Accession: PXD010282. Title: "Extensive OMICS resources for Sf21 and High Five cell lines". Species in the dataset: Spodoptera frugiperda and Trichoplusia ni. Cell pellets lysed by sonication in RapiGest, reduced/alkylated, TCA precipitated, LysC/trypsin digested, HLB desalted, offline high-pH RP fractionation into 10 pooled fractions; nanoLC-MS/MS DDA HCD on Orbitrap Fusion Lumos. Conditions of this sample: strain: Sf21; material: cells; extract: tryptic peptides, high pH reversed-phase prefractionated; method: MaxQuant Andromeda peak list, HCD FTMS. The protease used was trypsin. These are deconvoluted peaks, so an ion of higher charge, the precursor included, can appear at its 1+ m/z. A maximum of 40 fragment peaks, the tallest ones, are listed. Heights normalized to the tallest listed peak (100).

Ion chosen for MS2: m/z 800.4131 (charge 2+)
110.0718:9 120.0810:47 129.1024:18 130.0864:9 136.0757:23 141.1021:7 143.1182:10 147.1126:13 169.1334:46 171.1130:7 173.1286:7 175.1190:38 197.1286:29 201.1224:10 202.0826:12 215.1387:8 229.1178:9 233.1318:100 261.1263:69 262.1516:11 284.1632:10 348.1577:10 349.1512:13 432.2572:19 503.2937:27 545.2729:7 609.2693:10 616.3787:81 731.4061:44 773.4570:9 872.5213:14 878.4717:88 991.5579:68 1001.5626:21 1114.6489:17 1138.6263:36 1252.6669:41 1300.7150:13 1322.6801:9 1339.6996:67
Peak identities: 175.1190 is y1+, 262.1516 is y2+, 432.2572 is y4+, 503.2937 is y5+, 616.3787 is y6+, 731.4061 is y7+, 878.4717 is y8+, 991.5579 is y9+, 1138.6263 is y10+, 1252.6669 is y11+, 1339.6996 is y12+, 261.1263 is b2+, 348.1577 is b3+, 609.2693 is b5+, 1322.6801 is y12-NH3+, 197.1286 is b2-CH4SO+, 284.1632 is b3-CH4SO+, 545.2729 is b5-CH4SO+, 233.1318 is a2+, 143.1182 is internal-GL-CO, 171.1130 is internal-GL, 173.1286 is internal-LS-CO, 201.1224 is internal-LS, 202.0826 is internal-SN, 229.1178 is internal-DI, 349.1512 is internal-SNF, 120.0810 is immonium F
Rank 1: M[+15.9949]LSNFLFDIAGLSR
Match confidence: confident
Modified residues: oxidation on M1
Precursor error: -0.6 ppm
Matched intensity: 81%
Backbone bonds with an ion: 11 of 13
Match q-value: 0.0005
Termini: one end was not made by the enzyme